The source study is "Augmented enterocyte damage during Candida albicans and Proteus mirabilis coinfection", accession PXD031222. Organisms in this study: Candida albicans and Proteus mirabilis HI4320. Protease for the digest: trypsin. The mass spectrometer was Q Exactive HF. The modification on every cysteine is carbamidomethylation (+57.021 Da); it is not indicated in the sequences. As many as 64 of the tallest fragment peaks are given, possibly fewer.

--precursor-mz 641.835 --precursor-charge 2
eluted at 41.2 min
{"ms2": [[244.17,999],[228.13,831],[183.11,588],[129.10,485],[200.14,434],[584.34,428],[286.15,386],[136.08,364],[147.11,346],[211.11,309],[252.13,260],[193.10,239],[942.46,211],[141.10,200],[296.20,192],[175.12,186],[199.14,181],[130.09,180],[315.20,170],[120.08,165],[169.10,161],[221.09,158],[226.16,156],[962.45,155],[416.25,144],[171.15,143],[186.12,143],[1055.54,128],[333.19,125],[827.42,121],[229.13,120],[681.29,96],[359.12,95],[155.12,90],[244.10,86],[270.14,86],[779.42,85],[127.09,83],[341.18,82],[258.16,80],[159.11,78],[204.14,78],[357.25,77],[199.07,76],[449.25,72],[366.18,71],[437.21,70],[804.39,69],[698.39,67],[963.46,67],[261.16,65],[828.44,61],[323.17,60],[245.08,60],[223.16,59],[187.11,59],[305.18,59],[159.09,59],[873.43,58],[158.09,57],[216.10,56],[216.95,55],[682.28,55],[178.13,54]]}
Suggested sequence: LNIDENPATAPK [0.99]
Modifications: none | Chemical formula: C55H91N15O20 | Monoisotopic mass: 1281.6565 Da | Bonds covered: 9 of 11 | Neutral mass: 1281.655 Da
Peak assignments:
244.17: y2
228.13: b2
129.10: y1-H2O
200.14: a2
584.34: y6
147.11: y1
211.11: b2-NH3
252.13: int. PAT-H2O
942.46: y9
141.10: int. PA-CO
130.09: y1-NH3
315.20: y3
169.10: int. PA
226.16: y2-H2O
416.25: y4
1055.54: y10
827.42: y8
359.12: int. DEN
244.10: int. EN
270.14: int. PAT
341.18: y7-NH3^2
698.39: y7
245.08: int. DE
216.10: int. EN-CO